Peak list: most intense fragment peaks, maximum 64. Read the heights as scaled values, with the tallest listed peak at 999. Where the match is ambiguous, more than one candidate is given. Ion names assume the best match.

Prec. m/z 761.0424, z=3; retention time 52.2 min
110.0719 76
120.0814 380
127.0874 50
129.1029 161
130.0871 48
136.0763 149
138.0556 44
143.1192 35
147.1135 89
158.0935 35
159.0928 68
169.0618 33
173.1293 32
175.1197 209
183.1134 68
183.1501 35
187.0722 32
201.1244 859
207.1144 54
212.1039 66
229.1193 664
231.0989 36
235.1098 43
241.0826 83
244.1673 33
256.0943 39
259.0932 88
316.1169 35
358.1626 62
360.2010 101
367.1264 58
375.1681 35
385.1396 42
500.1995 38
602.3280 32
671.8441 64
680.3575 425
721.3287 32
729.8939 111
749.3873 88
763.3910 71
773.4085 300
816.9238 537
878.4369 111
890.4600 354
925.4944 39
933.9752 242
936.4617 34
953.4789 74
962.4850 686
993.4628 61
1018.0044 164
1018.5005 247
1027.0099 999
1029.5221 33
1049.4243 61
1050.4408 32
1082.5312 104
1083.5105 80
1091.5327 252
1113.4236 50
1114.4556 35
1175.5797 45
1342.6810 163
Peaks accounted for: imm F = 120.0814, y1-NH3 = 158.0935, internal-EG-H2O = 169.0618, y1 = 175.1197, internal-EG = 187.0722, a2 = 201.1244, internal-SF-CO = 207.1144, b2 = 229.1193, internal-EE-CO = 231.0989, internal-SF = 235.1098, internal-EE-H2O = 241.0826, internal-EE = 259.0932, internal-EEG = 316.1169, b3 = 358.1626, y3 = 360.2010, y5 = 602.3280, y11-NH3 2+ = 671.8441, y11 2+ = 680.3575, y12 2+ = 729.8939, y13 2+ = 773.4085, y14 2+ = 816.9238, y7 = 878.4369, y15 2+ = 890.4600, y16 2+ = 933.9752, y17-H2O 2+ = 953.4789, y17 2+ = 962.4850, y8 = 993.4628, y18-H2O 2+ = 1018.0044, y18-H2O 2+ 13C = 1018.5005, y18 2+ = 1027.0099, y19-H2O 2+ = 1082.5312, y19 2+ = 1091.5327, y11-NH3 = 1342.6810
Top hit: VEEGSFSSVPLRDEFLENAR - 0.99
Monoisotopic mass: 2280.1022 Da
Explained intensity: 81%
Bonds covered: 14 of 19
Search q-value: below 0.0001
Neutral mass: 2280.105 Da

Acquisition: Protease for the digest: trypsin. Fragmented using HCD.